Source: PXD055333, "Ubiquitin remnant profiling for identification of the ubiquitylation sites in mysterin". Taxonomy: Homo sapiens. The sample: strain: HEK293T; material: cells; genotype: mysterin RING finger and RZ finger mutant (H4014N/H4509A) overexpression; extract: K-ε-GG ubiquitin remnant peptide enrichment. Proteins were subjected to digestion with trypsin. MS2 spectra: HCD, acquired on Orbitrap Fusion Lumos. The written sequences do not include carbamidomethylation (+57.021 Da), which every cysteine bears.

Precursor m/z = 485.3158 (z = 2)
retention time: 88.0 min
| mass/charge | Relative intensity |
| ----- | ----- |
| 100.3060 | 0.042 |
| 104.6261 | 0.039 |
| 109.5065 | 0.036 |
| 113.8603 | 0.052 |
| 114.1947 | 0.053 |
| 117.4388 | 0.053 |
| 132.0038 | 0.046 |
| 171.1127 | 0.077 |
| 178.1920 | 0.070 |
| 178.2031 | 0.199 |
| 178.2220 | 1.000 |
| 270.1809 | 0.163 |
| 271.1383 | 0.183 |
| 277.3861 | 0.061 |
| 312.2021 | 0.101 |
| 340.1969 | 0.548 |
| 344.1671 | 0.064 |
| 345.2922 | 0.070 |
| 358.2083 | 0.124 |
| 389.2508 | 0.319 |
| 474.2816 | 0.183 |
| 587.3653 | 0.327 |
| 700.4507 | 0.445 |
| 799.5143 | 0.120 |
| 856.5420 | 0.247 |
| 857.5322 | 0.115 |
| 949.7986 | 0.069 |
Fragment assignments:
171.1127 → b2
270.1809 → b3
344.1671 → y2-NH3
474.2816 → y3
587.3653 → y4
700.4507 → y5
799.5143 → y6
856.5420 → y7
Peptide call: LGVLLLWR (99%)
Mods: none
Calculated mass: 968.6171 Da
Matched intensity: 34%
Bond coverage: 5 of 7
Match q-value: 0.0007
Source protein: Intraflagellar transport protein 140 homolog (IFT140, Q96RY7)
Residues: 124-131
Protein's organism: Homo sapiens